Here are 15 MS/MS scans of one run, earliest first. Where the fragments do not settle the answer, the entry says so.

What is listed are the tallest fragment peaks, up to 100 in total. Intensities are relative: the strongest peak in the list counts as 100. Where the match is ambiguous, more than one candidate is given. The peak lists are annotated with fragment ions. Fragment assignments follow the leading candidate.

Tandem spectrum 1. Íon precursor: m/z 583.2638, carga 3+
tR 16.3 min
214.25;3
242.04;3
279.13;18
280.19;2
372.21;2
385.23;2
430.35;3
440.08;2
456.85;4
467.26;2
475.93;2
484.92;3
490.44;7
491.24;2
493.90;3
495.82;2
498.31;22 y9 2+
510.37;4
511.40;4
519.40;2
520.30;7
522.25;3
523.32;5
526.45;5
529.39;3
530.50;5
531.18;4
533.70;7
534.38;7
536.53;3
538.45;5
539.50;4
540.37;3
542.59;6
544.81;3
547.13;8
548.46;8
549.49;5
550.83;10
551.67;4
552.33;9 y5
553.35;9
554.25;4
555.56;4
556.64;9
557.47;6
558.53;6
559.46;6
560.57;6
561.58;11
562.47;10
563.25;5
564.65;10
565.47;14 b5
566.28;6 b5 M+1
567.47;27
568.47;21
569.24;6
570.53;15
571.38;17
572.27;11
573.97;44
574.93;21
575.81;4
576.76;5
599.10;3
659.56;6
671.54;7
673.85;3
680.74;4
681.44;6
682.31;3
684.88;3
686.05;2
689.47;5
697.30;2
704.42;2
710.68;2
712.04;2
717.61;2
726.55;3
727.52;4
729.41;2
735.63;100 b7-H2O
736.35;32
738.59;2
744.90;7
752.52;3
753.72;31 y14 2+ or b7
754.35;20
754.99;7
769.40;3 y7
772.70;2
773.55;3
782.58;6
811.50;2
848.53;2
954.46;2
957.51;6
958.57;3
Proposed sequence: [+57.0215]-AISVHSTPEGC[+57.0215]SSAC[+57.0215]K
Match confidence: 0.30
Also possible: AISVH[+57.0215]STPEGC[+57.0215]SSAC[+57.0215]K (confidence 0.25)

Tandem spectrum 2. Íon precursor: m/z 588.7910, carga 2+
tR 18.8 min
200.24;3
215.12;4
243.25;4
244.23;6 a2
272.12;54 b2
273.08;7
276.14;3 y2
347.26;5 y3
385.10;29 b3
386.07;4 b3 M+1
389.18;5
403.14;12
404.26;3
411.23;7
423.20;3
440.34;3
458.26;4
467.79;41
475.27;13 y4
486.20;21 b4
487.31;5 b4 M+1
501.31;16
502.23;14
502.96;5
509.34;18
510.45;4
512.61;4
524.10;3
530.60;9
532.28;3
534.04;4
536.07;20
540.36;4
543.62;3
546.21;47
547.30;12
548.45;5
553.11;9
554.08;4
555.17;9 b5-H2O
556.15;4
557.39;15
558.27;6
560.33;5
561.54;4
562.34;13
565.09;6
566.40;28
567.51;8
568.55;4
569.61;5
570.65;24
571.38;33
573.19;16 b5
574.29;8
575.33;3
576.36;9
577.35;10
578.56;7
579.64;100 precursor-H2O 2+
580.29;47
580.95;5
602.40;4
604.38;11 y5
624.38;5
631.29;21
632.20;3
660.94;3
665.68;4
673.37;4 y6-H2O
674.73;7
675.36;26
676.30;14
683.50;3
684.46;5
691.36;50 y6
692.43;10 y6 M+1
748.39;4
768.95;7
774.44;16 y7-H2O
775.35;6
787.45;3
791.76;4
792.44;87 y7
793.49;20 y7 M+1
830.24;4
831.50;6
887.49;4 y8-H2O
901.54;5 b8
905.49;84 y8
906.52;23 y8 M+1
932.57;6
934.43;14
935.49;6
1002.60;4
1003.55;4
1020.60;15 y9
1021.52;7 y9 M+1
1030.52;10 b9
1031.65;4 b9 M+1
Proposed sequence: [+57.0215]-VDLTSEQAEK
Match confidence: 0.85
Chemical formula: C48H81N13O21; Mass error: +0.4 ppm; Explained intensity: 47%; Order taken from the database: none

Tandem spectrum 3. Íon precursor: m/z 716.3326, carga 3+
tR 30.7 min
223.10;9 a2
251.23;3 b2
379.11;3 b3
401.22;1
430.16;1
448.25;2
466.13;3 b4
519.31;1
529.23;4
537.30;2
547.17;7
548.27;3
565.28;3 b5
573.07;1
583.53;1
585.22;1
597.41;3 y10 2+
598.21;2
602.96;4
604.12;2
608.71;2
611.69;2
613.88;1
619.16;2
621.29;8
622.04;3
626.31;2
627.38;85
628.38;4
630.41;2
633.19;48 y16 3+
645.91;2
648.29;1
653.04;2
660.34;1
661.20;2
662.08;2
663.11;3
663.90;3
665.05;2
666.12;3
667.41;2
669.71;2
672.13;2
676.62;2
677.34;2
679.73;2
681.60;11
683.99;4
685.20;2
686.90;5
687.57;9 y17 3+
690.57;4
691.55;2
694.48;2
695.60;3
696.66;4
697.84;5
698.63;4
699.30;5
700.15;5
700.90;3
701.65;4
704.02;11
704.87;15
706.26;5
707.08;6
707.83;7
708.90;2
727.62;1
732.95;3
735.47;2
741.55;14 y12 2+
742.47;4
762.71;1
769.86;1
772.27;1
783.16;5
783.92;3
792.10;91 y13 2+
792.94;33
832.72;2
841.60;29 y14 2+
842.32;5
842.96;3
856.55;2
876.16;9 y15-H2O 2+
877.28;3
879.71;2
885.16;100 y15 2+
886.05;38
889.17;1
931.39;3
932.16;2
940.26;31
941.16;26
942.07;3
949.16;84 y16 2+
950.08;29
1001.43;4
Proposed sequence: SYQSVTC[+57.0215]QVTHEGH[+57.0215]TVEK
Match confidence: 0.45
Also possible: SYQSVTC[+57.0215]QVTHEGHTVE[+57.0215]K (confidence 0.15); SYQSVTC[+57.0215]QVTHE[+57.0215]GHTVEK (confidence 0.05)

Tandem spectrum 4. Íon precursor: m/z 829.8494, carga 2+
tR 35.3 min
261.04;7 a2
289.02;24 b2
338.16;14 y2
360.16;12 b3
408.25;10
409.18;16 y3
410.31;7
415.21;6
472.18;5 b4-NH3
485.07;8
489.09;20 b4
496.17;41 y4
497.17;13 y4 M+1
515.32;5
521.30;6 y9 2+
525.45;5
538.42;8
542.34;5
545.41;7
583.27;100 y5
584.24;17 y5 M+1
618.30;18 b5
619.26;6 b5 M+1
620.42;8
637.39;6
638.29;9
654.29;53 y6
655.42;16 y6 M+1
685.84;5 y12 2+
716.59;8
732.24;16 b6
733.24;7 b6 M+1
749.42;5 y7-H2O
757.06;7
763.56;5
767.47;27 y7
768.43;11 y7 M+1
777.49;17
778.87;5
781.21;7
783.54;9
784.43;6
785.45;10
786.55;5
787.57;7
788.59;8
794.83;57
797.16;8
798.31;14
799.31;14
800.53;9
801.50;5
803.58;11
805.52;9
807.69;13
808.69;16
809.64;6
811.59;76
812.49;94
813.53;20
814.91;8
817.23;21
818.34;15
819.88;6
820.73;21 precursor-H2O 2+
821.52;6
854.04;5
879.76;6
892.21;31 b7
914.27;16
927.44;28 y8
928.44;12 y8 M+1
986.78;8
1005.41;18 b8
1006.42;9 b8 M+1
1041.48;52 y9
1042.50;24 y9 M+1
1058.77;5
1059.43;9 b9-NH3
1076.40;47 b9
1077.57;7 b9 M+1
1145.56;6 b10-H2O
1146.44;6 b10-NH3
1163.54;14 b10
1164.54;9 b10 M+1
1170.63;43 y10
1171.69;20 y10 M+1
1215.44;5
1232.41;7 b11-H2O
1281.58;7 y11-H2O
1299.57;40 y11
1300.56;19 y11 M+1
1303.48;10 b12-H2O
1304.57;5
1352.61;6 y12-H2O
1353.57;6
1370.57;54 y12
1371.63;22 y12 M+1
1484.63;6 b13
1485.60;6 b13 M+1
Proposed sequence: [+57.0215]-C[+57.0215]AAEENC[+57.0215]LASSAYR
Match confidence: 0.75

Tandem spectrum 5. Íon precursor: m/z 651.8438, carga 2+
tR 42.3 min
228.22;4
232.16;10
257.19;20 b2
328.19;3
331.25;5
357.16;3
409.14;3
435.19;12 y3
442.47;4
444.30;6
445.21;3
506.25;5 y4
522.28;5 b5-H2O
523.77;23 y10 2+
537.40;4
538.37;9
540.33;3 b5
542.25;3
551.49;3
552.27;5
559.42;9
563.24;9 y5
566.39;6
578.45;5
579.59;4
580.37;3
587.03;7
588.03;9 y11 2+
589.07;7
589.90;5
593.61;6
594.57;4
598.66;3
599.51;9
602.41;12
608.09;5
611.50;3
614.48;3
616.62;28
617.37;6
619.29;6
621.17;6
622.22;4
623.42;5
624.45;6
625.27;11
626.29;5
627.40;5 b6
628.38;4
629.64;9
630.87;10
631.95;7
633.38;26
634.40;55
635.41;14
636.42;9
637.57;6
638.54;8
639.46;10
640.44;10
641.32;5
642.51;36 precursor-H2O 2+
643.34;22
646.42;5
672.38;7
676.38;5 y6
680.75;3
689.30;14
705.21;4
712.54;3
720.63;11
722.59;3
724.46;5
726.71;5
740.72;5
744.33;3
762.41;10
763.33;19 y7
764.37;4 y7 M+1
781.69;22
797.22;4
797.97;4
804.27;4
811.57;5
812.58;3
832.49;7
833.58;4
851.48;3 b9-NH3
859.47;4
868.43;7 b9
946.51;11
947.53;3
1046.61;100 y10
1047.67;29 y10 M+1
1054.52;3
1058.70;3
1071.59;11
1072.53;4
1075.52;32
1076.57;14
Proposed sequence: [+57.0215]-AQPSVSLGAPYR
Match confidence: 0.65

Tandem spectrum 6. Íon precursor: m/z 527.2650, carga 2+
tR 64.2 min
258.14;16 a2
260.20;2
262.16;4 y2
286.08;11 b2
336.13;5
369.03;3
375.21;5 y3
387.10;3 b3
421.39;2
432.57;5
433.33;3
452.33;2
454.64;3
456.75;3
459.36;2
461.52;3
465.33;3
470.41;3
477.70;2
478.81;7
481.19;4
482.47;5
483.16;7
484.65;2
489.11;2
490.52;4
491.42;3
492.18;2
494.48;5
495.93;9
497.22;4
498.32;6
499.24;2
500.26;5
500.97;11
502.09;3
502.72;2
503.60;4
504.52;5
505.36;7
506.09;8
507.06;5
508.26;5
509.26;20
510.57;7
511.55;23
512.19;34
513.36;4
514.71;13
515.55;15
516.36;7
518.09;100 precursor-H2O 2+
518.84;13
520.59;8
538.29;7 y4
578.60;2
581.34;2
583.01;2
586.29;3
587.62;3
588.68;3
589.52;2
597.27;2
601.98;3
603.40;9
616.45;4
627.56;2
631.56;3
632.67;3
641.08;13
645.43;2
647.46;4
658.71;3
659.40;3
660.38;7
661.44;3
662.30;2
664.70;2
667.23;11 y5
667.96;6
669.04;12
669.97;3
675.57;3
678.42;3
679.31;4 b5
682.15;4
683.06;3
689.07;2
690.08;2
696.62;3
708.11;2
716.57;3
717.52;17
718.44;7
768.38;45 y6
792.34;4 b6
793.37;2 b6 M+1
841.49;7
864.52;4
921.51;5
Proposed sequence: [+57.0215]-DLTEYLSR
Match confidence: 0.45
Also possible: D[+57.0215]LTEYLSR (confidence 0.15)

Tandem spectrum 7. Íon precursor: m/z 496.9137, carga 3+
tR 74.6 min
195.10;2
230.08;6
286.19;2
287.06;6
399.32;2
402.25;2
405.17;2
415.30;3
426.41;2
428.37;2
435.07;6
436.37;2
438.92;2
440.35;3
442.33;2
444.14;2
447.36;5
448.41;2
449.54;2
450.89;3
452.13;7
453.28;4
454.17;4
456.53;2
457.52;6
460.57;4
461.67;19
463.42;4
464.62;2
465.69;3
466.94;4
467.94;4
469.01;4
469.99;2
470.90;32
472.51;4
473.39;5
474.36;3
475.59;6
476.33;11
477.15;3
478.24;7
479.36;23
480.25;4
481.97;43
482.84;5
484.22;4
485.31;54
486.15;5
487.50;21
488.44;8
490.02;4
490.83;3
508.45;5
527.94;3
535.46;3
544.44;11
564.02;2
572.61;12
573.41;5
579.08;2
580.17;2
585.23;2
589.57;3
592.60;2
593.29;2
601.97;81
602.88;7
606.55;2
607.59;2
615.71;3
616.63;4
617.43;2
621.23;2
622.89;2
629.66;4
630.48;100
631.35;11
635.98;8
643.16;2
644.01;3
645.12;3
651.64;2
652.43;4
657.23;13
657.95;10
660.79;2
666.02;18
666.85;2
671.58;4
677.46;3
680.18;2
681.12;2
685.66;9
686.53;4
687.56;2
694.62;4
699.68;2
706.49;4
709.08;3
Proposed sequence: unknown

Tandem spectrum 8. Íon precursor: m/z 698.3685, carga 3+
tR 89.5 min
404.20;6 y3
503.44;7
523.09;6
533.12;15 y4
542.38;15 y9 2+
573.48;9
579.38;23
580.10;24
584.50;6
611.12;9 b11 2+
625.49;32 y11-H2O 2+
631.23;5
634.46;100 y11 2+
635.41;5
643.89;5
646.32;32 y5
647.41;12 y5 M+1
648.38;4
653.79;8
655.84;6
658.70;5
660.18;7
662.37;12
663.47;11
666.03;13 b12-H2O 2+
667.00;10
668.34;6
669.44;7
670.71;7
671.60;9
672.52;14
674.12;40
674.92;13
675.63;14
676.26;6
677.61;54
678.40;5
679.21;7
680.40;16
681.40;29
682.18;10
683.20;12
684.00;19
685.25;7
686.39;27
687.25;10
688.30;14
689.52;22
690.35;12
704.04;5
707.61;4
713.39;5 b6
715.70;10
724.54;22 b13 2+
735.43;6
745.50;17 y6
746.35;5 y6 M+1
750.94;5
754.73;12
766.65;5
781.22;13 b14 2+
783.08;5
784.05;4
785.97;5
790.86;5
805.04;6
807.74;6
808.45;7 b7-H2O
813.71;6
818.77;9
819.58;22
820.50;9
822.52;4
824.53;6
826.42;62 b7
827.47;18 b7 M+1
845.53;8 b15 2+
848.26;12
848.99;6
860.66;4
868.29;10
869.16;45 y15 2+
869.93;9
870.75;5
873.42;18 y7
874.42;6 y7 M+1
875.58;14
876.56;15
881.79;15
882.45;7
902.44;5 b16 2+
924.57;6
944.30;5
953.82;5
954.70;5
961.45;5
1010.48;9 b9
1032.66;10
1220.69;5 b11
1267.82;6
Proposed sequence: KLDPD[+57.0215]SIPSPIQVIENDR
Match confidence: 0.30
Also possible: [+57.0215]-KLDPDSIPSPIQVIENDR (confidence 0.15); KLD[+57.0215]PDSIPSPIQVIENDR (confidence 0.05)

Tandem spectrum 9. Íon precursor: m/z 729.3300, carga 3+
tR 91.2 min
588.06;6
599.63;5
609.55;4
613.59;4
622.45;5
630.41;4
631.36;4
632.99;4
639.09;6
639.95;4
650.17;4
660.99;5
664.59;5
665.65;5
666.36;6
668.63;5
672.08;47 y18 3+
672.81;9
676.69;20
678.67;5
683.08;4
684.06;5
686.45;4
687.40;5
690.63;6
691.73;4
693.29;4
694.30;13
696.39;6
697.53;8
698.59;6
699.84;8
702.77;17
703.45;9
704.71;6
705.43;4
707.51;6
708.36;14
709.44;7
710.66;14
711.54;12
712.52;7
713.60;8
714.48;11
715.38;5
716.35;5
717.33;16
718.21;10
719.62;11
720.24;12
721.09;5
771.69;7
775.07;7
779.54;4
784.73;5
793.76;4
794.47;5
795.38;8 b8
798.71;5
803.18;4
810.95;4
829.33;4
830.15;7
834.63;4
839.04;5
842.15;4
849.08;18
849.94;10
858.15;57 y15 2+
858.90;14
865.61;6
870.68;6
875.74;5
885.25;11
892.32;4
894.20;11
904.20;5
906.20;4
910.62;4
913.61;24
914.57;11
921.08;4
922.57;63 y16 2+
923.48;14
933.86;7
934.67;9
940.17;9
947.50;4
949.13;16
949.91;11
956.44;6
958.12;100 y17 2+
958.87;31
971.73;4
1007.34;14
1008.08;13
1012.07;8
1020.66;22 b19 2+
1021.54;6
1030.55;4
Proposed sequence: GDVAEGDLIEHFSQFGAVEK with a calcium ion in place of two protons (+37.947 Da) (unlocalised)
Match confidence: 0.90
Protein: Heterogeneous nuclear ribonucleoprotein A0 (Hnrnpa0, A0ABK0LU98); Position in protein: 107-126

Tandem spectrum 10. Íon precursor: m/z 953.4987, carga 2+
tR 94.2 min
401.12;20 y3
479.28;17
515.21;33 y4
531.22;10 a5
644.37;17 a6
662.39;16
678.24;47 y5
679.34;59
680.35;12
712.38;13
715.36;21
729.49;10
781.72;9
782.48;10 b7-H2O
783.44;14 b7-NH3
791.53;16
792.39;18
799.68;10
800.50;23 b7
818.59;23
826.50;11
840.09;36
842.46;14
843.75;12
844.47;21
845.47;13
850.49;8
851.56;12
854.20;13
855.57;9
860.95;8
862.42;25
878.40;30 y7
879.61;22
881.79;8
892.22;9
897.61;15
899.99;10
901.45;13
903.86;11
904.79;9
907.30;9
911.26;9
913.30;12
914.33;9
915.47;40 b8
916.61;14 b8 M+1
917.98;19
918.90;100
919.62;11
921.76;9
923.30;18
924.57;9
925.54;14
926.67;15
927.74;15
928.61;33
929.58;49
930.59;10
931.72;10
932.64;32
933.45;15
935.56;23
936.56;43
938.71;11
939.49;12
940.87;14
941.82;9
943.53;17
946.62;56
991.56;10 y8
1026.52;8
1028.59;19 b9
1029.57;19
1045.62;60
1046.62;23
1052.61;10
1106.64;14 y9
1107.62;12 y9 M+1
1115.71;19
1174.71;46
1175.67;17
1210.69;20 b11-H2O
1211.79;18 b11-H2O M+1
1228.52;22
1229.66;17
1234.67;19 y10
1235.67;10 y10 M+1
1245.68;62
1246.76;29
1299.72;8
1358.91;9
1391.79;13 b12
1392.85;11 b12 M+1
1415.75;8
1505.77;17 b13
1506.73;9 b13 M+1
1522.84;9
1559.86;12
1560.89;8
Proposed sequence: [+57.0215]-ITISSLQDLSIYNPER
Match confidence: 0.75

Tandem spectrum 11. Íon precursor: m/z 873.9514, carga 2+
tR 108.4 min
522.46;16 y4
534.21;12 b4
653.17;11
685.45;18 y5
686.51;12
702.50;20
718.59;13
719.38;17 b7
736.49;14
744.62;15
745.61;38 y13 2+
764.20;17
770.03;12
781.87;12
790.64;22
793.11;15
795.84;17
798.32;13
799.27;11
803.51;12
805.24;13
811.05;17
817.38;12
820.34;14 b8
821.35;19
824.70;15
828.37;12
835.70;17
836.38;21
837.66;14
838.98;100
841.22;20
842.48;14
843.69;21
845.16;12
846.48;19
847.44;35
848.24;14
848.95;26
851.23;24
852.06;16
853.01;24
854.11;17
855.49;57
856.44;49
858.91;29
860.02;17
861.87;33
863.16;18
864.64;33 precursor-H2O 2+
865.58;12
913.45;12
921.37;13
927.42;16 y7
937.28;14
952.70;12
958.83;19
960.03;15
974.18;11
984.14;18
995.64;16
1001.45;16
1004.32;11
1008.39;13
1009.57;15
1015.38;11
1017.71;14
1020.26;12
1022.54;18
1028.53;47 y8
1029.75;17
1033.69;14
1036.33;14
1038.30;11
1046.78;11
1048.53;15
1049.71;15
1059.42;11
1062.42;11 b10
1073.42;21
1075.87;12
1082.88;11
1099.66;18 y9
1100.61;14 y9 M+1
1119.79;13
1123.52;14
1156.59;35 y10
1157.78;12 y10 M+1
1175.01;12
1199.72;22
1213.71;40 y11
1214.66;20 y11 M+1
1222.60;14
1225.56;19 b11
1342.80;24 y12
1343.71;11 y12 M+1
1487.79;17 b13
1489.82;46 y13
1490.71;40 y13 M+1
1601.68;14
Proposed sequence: [+57.0215]-SIFEGGATELYYVLK
Match confidence: 0.60

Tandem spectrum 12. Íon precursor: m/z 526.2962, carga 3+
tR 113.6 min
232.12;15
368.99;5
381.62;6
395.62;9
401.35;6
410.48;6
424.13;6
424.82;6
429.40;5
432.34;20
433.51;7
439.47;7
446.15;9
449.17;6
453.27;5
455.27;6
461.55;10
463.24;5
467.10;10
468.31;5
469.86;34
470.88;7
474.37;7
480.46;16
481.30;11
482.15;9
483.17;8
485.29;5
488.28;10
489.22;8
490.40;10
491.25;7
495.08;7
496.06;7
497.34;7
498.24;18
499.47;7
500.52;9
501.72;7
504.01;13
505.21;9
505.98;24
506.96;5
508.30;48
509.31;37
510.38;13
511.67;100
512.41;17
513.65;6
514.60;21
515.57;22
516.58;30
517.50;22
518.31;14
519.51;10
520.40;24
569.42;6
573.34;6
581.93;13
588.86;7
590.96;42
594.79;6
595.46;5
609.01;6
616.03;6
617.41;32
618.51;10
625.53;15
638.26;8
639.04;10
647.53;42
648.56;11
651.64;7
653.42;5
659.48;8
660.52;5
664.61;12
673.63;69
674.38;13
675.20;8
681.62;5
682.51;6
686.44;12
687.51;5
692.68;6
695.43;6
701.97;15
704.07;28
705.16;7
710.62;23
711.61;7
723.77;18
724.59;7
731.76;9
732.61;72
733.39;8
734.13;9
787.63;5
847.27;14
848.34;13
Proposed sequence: unassigned

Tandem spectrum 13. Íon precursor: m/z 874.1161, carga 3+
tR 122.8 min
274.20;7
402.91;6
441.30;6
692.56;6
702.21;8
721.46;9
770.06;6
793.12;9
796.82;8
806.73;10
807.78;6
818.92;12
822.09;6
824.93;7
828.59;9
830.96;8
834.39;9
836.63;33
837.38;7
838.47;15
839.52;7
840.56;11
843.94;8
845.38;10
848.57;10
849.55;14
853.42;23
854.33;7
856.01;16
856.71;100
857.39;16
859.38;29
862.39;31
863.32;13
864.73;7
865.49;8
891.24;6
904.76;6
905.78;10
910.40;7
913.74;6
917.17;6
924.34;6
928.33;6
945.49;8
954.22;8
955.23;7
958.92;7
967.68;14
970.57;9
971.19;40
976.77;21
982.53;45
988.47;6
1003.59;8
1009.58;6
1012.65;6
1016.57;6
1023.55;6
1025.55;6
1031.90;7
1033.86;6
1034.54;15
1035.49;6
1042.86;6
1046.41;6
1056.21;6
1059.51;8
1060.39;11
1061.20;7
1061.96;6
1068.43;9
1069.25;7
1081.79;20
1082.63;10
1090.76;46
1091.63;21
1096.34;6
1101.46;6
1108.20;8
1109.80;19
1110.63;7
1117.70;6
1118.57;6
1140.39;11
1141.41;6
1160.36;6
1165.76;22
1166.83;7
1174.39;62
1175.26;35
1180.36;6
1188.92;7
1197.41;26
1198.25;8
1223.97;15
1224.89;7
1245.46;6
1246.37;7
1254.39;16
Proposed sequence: not identified

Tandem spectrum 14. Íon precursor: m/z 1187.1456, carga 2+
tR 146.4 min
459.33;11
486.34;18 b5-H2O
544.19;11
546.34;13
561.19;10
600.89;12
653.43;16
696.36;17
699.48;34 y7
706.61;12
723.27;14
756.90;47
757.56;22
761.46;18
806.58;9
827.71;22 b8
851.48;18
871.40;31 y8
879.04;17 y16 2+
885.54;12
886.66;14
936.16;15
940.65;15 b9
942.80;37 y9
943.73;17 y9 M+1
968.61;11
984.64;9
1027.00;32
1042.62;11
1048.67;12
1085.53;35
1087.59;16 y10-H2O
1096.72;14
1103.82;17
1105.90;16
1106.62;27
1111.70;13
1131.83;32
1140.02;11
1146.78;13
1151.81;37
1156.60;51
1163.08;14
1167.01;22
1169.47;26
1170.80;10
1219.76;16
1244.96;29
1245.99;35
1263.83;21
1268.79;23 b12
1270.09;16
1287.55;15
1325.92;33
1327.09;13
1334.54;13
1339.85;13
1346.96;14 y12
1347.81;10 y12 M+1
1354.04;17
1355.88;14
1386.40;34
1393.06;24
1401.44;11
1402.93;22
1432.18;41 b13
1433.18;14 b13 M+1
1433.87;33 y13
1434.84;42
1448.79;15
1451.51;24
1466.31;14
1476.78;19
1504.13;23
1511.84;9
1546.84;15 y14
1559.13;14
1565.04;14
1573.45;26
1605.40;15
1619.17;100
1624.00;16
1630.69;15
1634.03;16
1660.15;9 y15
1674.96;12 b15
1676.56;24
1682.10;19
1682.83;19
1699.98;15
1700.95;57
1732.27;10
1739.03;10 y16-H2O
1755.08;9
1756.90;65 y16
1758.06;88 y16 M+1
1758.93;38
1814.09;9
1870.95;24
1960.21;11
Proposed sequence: TAAFLLPILSQIYAD[+57.0215]GPGEALR
Match confidence: 0.30
Also possible: TAAFLLPILSQIYADGPGE[+57.0215]ALR (confidence 0.10)

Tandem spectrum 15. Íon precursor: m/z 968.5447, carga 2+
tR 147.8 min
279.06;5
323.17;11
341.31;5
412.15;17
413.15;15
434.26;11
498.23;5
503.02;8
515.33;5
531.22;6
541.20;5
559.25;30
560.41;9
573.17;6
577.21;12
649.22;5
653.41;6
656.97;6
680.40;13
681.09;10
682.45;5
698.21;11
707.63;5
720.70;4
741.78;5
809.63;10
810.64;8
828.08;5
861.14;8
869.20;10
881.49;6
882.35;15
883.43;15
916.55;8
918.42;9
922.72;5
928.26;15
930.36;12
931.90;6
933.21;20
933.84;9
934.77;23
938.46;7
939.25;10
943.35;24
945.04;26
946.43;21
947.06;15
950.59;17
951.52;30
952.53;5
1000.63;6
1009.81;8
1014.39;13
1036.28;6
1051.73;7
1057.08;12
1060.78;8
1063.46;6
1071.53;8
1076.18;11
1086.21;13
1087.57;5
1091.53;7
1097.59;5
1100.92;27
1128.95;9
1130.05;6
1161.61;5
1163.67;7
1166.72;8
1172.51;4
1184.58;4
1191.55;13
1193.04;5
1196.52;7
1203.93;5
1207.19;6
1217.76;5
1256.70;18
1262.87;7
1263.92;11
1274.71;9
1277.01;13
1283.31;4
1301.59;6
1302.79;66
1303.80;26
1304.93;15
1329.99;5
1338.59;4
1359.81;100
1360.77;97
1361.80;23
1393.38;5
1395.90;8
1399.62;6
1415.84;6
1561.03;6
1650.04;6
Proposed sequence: no peptide assigned

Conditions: Sample organism: Rattus norvegicus. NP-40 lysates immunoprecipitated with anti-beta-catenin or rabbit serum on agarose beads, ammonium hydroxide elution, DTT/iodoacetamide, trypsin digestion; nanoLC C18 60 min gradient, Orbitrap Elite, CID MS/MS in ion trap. Sample details: strain: A10 (ATCC CRL-1476); material: aortic vascular smooth muscle cells; medium: high glucose DMEM with 10% fetal bovine serum; treatment: rabbit serum control pull-down; extract: immunoprecipitate eluate. Proteolysis was carried out with trypsin. The measurements used LTQ Orbitrap Elite as the mass spectrometer and CID for fragmentation. The fragment scans are low resolution (about ±0.5 m/z).